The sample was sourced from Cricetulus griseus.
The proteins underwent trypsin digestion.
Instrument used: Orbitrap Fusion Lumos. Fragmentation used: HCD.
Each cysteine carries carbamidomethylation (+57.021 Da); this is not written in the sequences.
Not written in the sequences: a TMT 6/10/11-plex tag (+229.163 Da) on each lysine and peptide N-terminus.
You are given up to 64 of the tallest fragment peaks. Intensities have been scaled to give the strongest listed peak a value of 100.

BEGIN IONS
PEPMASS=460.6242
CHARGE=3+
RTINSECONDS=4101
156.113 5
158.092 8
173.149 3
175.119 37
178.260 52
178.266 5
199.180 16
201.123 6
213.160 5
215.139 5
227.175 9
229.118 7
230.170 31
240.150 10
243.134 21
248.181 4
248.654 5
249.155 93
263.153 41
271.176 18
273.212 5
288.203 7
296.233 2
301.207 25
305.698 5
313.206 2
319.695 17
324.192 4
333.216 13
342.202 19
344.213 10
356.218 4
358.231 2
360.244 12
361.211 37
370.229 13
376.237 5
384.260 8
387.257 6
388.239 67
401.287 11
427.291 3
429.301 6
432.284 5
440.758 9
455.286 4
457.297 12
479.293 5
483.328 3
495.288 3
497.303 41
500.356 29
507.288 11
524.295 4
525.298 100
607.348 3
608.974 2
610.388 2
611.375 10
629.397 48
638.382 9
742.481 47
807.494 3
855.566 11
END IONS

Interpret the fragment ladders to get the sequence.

Converting the precursor at m/z 460.6242 (3+) to neutral mass gives 1378.851 Da.

Reading from the C-terminal end, the y series starts at water plus a proton (19.018):
y1 175.119: +156.101 = R
y2 288.203: +113.084 = L/I
y3 401.287: +113.084 = L/I
y4 500.356: +99.069 = V
y5 629.397: +129.041 = E
y6 742.481: +113.084 = L/I
y7 855.566: +113.085 = L/I
Whole peptide (MH+) minus the last y ion: 524.29 = a gap, left open

b series, reading in from the N-terminus, initial value a proton (1.007):
b1 301.207: +300.200 = A with the terminal +229.16
b2 388.239: +87.032 = S
b3 525.298: +137.059 = H
b4 638.382: +113.084 = L/I

The spectrum is assigned to ASHLLEVLLR, calculated mass 1378.850 Da. Caveat: nothing in these steps tells L from I.

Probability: 0.99
Annotation:
525.30 → b3
388.24 → b2
629.40 → y5
742.48 → y6
263.15 → b3 2+
497.30 → a3
175.12 → y1
230.17 → whole tag
500.36 → y4
301.21 → b1
243.13 → int LE
342.20 → int LEV
271.18 → y2-NH3
319.70 → b4 2+
199.18 → int LL-CO
370.23 → b2-H2O
360.24 → a2
855.57 → y7
507.29 → b3-H2O
401.29 → y3
638.38 → b4
440.76 → b6 2+
227.18 → int LL
384.26 → y3-NH3
158.09 → y1-NH3
288.20 → y2
229.12 → int EV
201.12 → int EV-CO
213.16 → int VL
215.14 → int LE-CO
273.21 → a1
376.24 → b5 2+
455.29 → int LLEV
324.19 → int LEV-H2O
356.22 → int LLE
483.33 → y4-NH3
610.39 → a4